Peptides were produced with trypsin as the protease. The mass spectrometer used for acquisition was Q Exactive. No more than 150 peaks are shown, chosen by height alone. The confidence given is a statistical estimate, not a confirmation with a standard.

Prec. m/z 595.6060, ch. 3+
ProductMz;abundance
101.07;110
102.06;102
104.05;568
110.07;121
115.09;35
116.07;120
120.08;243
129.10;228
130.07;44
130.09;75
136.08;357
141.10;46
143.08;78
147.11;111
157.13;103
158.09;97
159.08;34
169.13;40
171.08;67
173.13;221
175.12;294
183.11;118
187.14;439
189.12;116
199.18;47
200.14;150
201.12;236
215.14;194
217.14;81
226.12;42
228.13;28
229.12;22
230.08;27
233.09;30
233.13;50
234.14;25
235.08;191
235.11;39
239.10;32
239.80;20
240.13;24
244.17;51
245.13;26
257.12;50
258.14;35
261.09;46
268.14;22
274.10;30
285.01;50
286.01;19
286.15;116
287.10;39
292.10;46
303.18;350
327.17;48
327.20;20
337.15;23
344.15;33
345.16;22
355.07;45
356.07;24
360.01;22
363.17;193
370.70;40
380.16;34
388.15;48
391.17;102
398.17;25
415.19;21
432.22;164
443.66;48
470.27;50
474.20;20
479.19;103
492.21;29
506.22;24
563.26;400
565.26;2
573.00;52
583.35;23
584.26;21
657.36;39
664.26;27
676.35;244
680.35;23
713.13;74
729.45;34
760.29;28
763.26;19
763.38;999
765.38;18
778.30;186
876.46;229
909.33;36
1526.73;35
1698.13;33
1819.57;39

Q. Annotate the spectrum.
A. 175.12 is y1+ +R, 303.18 is y2+ +Q, 432.22 is y3+ +E, 563.26 is y4+ +M, 676.35 is y5+ +L, 763.38 is y6+ +S, 876.46 is y7+ +L, 235.08 is b2+ +M[+15.9949]S, 292.10 is b3+ +G, 391.17 is b4+ +V, 492.21 is b5+ +T, 664.26 is b7+ +GD, 778.30 is b8+ +N, 909.33 is b9+ +M, 158.09 is y1-NH3+, 286.15 is y2-NH3+, 415.19 is y3-NH3+, 171.08 is b2-CH4SO+, 327.17 is b4-CH4SO+, 474.20 is b5-H2O+, 760.29 is b8-H2O+, 363.17 is a4+, 159.08 is int. TG, 173.13 is int. VT-CO, 183.11 is int. VT-H2O, 201.12 is int. VT, 217.14 is int. ML-CO, 230.08 is int. DN, 233.09 is int. ME-CO, 240.13 is int. GVT-H2O, 245.13 is int. ML, 258.14 is int. GVT, 261.09 is int. ME, 274.10 is int. TGD, 287.10 is int. GDN, 388.15 is int. TGDN, 101.07 is Imm-Q, 102.06 is Imm-E, 104.05 is Imm-M

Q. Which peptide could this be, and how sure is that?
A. M[+15.9949]SGVTGDNMLSLMEQR
ID confidence: 99%
Other possibilities: none

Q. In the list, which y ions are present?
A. y1, y2, y3, y4, y5, y6 and y7.

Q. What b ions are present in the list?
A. b2, b3, b4, b5, b7, b8 and b9.